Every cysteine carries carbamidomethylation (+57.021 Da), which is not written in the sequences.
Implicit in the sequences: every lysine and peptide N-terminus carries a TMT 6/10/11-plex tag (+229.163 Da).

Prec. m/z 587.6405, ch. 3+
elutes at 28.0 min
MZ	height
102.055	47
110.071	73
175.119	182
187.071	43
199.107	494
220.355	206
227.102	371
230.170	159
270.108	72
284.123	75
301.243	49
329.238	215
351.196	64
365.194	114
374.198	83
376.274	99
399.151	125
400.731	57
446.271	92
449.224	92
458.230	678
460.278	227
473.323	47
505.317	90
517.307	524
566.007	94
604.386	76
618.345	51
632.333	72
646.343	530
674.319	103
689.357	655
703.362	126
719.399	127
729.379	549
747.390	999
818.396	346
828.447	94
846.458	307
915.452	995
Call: VMGETVPEGDATAVR
P(correct): 0.99
Close rivals: none found
Formula: C71[13C]4H126N19[15N]O26S | Precursor error: +1.1 ppm | Share of listed intensity explained: 81% | Backbone bonds with an ion: 10 of 14 | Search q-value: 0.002
Labelled peaks: 102.055 imm(E), 175.119 y1, 187.071 GE internal, 199.107 PE-28 internal, 227.102 PE internal, 230.170 tag ion, 284.123 PEG internal, 301.243 a1, 329.238 b1, 399.151 PEGD internal, 446.271 y4, 449.224 y9-18^2+, 458.230 y9^2+, 460.278 b2, 618.345 a4, 632.333 y6, 646.343 b4, 689.357 y7, 719.399 a5, 729.379 b5-18, 747.390 b5, 818.396 y8, 828.447 b6-18, 846.458 b6, 915.452 y9

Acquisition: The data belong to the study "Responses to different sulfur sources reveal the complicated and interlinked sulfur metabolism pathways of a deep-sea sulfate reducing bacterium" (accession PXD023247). Sample: Oceanidesulfovibrio marinus. Experimental condition: run type: fraction series; strain: CS1; material: cells. Enzymatic digestion was performed using trypsin. The spectra come from Q Exactive Plus, and fragmentation was by HCD.